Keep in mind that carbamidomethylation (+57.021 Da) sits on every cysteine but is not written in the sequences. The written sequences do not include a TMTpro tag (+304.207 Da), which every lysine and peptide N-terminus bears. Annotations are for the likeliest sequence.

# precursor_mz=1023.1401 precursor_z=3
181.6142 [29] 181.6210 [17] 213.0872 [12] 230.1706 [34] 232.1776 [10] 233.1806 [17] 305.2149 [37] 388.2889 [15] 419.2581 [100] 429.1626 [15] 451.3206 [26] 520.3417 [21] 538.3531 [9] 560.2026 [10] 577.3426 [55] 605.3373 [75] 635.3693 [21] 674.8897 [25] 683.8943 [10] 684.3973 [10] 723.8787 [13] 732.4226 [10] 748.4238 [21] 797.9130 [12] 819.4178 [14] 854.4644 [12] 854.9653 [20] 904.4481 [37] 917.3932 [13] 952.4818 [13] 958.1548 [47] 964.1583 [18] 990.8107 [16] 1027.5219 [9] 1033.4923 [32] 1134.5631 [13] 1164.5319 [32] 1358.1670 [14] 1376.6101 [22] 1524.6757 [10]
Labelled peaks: y1 +K (451.3206) | b1 +N (419.2581) | b2 +W (605.3373) | b5 +PSD (904.4481) | b6 +E (1033.4923) | b7 +M (1164.5319) | b9 +PD (1376.6101) | y2-H3PO4 (520.3417) | y3-H3PO4 (635.3693) | y5-H3PO4 (917.3932) | y7-H3PO4++ (723.8787) | a2 (577.3426) | PD internal (213.0872) | PSDE internal (429.1626) | PSDEM internal (560.2026) | whole tag (305.2149)
First choice: NWPSDEMPDFPKS[Phospho]DDS[Phospho]K
Conf.: 99%
Formula: C110[13C]21H200N24[15N]6O47P2S; Matched intensity: 56%; Bonds covered: 7 of 16; Source protein: Rho GTPase-activating protein 1 (Arhgap1, Q5FWK3); Location: 32-48; Organism: Mus musculus; Observed mass: 3066.398 Da

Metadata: This sample is of Mus musculus origin. Sample details: strain: C57BL/6J; material: substantia nigra; extract: phosphopeptide enrichment (Fe-NTA); method: TMTpro multiplex, Orbitrap LC-MS/MS; mixed conditions: alpha-synuclein monomer or preformed fibril injection, normoxia (21% oxygen) or hypoxia (11% oxygen). Peptides were produced with trypsin as the protease. Precursor fragmentation: HCD.